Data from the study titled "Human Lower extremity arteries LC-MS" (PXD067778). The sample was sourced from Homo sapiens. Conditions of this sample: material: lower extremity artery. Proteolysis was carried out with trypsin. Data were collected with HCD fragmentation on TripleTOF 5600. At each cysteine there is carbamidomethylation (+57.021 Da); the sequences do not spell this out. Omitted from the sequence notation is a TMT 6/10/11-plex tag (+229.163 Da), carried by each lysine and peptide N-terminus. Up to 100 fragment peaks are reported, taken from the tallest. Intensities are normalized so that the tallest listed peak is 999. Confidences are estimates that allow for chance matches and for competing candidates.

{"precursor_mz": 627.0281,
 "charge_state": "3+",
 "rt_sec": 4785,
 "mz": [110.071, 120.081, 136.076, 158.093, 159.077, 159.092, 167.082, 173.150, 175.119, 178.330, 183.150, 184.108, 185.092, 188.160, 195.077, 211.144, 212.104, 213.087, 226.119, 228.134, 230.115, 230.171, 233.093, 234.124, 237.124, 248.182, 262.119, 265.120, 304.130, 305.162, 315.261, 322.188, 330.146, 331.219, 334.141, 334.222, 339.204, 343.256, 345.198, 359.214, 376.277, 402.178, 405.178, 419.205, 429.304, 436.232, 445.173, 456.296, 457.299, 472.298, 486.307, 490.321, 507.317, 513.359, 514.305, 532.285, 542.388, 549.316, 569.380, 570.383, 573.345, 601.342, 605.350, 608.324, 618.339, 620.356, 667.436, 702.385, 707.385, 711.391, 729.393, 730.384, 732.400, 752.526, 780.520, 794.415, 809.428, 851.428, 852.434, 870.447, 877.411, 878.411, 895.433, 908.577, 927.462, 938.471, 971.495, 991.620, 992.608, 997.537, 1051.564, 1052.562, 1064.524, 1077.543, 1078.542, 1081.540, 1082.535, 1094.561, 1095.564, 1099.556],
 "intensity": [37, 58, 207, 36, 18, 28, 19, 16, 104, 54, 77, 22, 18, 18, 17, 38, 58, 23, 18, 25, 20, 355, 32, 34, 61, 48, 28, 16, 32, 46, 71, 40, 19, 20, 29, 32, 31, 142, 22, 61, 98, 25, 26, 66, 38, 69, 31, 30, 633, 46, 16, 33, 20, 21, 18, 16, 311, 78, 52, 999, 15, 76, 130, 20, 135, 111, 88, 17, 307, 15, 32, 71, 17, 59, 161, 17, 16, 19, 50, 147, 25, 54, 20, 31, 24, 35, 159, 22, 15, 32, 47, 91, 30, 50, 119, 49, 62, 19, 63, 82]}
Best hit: INLPIQTYSALNFR [almost certain, 99%]
PTMs: only the fixed ones; Theoretical neutral mass: 1878.0566 Da; Mass error: +3.1 ppm; Explained intensity: 70%; Bond coverage: 13 of 13; Protein match: Desmin (DES, P17661); Residues: 416-429; Species: Homo sapiens; Measured neutral mass: 1878.062 Da
Peak assignments: y1 = 175.119, y2 = 322.188, y3 = 436.232, y4 = 549.316, y5 = 620.356, y6 = 707.385, y7 = 870.447, y8 = 971.495, y9 = 1099.556, b1 = 343.256, b2 = 457.299, b3 = 570.383, b4 = 667.436, b5 = 780.520, b6 = 908.577, y1-17 = 158.093, y2-17 = 305.162, y3-17 = 419.205, y4-17 = 532.285, y7-18 = 852.434, y9-18 = 1081.540, y9-17 = 1082.535, b7-18 = 991.620, b7-17 = 992.608, a1 = 315.261, a2 = 429.304, a3 = 542.388, a5 = 752.526, int SA = 159.077, int LP-28 = 183.150, int LP = 211.144, int QT-18 = 212.104, int NL = 228.134, int QT = 230.115, int NF-28 = 234.124, int TY-28 = 237.124, int NF = 262.119, int TY = 265.120, int PIQ = 339.204, imm. F = 120.081, imm. Y = 136.076, whole tag = 230.171